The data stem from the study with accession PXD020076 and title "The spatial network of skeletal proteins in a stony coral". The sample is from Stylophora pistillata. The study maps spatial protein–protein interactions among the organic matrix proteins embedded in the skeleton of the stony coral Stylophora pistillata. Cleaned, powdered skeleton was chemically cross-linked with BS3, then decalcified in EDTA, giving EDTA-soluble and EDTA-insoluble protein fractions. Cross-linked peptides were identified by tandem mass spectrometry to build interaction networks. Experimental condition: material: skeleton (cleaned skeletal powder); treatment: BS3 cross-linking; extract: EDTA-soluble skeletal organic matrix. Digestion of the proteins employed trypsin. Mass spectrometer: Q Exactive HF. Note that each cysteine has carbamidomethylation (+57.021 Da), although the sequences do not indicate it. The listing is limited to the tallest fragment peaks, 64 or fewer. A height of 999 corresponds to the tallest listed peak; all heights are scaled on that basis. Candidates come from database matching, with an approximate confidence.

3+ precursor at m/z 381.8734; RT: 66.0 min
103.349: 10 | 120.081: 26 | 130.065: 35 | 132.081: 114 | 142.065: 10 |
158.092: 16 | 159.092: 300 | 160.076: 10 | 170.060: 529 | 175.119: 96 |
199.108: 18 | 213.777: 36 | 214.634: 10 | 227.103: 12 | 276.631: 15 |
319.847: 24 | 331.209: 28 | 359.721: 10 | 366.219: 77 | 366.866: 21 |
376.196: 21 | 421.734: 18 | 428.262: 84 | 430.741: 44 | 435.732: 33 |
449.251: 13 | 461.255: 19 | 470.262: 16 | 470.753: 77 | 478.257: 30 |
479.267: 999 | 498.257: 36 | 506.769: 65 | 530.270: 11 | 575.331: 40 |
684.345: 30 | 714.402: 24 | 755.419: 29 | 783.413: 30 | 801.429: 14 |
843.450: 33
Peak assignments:
175.119,y1
331.209,y3
428.262,y4
214.634,y4++
575.331,y5
366.219,y6++
430.741,y7++
479.267,y8++
319.847,y8+++
158.092,y1-NH3
714.402,y6-NH3
843.450,y7-NH3
421.734,y7-H2O++
470.262,y8-H2O++
470.753,y8-NH3++
276.631,b4-NH3++
376.196,prec-NH3+++
199.108,internal PE-CO
227.103,internal PE
530.270,internal PERF
684.345,internal PERFPG
120.081,immonium F
159.092,immonium W
Match: WPERFPGVR
Probability: 99%
Formula: C54H78N16O12
Precursor mass error: -0.1 ppm
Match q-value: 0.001
From protein: Mucin-4 (MUC4, A0A2B4RR96)
Organism: Stylophora pistillata
Neutral mass: 1142.598 Da